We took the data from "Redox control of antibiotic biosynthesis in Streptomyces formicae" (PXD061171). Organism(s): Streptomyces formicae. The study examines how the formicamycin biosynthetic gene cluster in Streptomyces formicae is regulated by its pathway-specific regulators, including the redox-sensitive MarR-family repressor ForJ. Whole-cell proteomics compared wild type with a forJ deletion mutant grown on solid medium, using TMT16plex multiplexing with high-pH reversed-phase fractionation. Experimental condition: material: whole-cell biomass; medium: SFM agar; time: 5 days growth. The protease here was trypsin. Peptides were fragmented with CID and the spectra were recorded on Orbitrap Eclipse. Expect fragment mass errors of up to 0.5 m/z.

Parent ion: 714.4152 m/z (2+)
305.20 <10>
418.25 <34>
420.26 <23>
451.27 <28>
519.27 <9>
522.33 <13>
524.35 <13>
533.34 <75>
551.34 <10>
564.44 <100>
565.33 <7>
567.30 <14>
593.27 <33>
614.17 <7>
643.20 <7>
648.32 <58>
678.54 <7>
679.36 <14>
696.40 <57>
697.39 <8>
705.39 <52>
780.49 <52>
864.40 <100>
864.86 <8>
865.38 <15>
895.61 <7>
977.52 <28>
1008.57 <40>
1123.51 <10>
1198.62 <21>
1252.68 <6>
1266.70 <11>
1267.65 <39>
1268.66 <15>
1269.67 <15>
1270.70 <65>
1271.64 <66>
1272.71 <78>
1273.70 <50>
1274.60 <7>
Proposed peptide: (+304.21)-DLDTDIK(+304.21)
ID confidence: 99%
PTMs: a TMTpro tag on the N-terminus and a TMTpro tag on K7
Elemental formula: C50[13C]14H108N10[15N]4O21
Theoretical neutral mass: 1426.8165 Da
Precursor error: -0.4 ppm
Intensity explained: 48%
Bonds covered: 6 of 6
Precursor neutral mass: 1426.816 Da
Order not shown by the fragments: none
Matched peaks: 420.26 [b1], 451.27 [y1], 533.34 [b2], 564.44 [y2], 565.33 [y2 M+1], 648.32 [b3], 679.36 [y3], 705.39 [precursor-H2O^2], 780.49 [y4], 864.40 [b5], 895.61 [y5], 977.52 [b6], 1008.57 [y6]